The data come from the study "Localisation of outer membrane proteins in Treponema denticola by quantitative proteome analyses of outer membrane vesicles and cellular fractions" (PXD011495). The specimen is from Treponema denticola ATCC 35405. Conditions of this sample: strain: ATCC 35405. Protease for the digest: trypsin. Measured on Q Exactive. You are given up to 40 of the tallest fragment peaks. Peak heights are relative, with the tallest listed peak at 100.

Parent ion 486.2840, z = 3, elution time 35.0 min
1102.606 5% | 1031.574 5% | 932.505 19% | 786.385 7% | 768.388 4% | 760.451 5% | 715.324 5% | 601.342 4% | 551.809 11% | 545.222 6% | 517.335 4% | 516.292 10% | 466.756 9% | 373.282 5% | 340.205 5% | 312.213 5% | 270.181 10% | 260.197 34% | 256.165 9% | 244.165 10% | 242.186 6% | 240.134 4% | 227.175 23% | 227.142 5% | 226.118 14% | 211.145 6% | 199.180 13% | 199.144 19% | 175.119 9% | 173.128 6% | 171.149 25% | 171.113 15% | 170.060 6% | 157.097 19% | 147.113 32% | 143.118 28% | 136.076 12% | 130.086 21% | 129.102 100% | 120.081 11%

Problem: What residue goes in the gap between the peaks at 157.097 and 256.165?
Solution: Delta = 99.068; match: valine (V) (residue mass 99.068).

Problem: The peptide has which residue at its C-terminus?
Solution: K, that is, lysine.

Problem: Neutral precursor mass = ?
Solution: Take the m/z, subtract 1.00728, multiply what remains by 3, and you get 1455.830 Da.

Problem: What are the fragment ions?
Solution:
147.113  y1
260.197  y2
517.335  y4
760.451  y6
932.505  y8
466.756  y8++
1031.574  y9
516.292  y9++
1102.606  y10
551.809  y10++
601.342  y11++
157.097  b2
256.165  b3
130.086  y1-NH3
242.186  y2-H2O
129.102  a2
143.118  internal VA-CO
171.113  internal VA
171.149  internal VV-CO
199.144  internal VV
270.181  internal VVA

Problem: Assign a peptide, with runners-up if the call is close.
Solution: GVVVAVGDDKEKIK (prob. 0.99)

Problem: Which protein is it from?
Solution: Co-chaperonin GroES (groES, Q73P65), residues 38 to 51.